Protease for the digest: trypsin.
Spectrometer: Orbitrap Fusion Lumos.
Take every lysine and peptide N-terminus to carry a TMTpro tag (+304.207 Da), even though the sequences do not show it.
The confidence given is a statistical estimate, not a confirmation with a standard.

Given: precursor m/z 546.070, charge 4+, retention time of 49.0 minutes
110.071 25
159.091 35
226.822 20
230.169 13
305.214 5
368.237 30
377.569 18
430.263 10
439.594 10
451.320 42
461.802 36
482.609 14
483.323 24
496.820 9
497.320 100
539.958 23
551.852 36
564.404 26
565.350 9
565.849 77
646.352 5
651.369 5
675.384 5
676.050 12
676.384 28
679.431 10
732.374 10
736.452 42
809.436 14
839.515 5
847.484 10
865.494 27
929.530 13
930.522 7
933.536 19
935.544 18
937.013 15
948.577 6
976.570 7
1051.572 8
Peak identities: 110.071 -> imm. H | 159.091 -> imm. W | 305.214 -> whole tag | 377.569 -> b5+++ | 439.594 -> b6+++ | 451.320 -> y1 | 461.802 -> b3++ | 482.609 -> b7+++ | 497.320 -> b4++ | 539.958 -> b9+++ | 564.404 -> y2 | 565.849 -> b5++ | 679.431 -> y3 | 736.452 -> y4 | 809.436 -> b9++ | 847.484 -> y5-H2O | 865.494 -> y5 | 1051.572 -> y6
First choice: KGQAHWEGDIK - secure
Modifications: only the fixed ones
Calculated monoisotopic mass: 2180.2524 Da
Explained intensity: 63%
Bond coverage: 8 of 10
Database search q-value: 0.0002
Order not fixed by the main ion series: K1-Q3